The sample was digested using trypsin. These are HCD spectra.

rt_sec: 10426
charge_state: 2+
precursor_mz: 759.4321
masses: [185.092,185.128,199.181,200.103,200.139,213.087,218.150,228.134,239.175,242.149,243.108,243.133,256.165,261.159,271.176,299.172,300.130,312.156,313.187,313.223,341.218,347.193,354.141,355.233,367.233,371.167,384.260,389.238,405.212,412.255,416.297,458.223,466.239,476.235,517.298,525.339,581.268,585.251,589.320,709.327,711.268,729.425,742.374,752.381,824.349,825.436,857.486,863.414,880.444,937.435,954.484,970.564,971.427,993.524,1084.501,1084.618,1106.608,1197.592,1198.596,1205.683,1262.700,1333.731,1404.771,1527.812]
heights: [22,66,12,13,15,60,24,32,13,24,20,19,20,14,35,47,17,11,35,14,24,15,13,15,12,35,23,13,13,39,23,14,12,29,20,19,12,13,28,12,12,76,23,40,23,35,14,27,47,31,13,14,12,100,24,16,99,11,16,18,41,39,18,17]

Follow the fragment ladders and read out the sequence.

Precursor m/z = 759.4321, charge = 2+, neutral mass = 1516.850 Da.

For the y series, read from the C-terminus and start from water plus a proton (19.018):
y2 218.150: +199.132 = possibly A + K (order not shown)
y3 347.193: +129.043 = E
y4 476.235: +129.042 = E
y5 589.320: +113.085 = L/I
y6 752.381: +163.061 = Y
y7 880.444: +128.063 = Q
y8 993.524: +113.080 = L/I
y9 1106.608: +113.084 = L/I
y10 1205.683: +99.075 = V
y11 1262.700: +57.017 = G
y12 1333.731: +71.031 = A
y13 1404.771: +71.040 = A
Remainder from the last y ion to MH+: 113.09 = L/I

b ladder as read from the N-terminus, with a proton (1.007) as the base:
b2 185.128: +184.121 = possibly A + L/I (order not shown)
b3 256.165: +71.037 = A
b4 313.187: +57.022 = G
b5 412.255: +99.068 = V
b6 525.339: +113.084 = L/I

The steps fix LAAGVLLQYLEE(199.132 Da), where a mass stands for residues that they leave open. I and L are not distinguished.

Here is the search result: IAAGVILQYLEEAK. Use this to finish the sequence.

Gap 199.132 -> AK (199.132)
Peptide mass: 1516.850 Da (calculated).

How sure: firm, 99%
Explained peaks: 185.128 [b2]; 200.103 [int(AAG)]; 200.139 [y2-H2O]; 218.150 [y2]; 228.134 [int(AGV)]; 242.149 [int(LQ)]; 243.133 [int(LE)]; 256.165 [b3]; 299.172 [int(AAGV)]; 313.187 [b4]; 341.218 [int(AGVI)]; 347.193 [y3]; 355.233 [int(ILQ)]; 384.260 [a5]; 405.212 [int(LQY)]; 412.255 [b5]; 458.223 [y4-H2O]; 476.235 [y4]; 525.339 [b6]; 589.320 [y5]; 752.381 [y6]; 863.414 [y7-NH3]; 880.444 [y7]; 993.524 [y8]; 1106.608 [y9]; 1205.683 [y10]; 1262.700 [y11]; 1333.731 [y12]; 1404.771 [y13]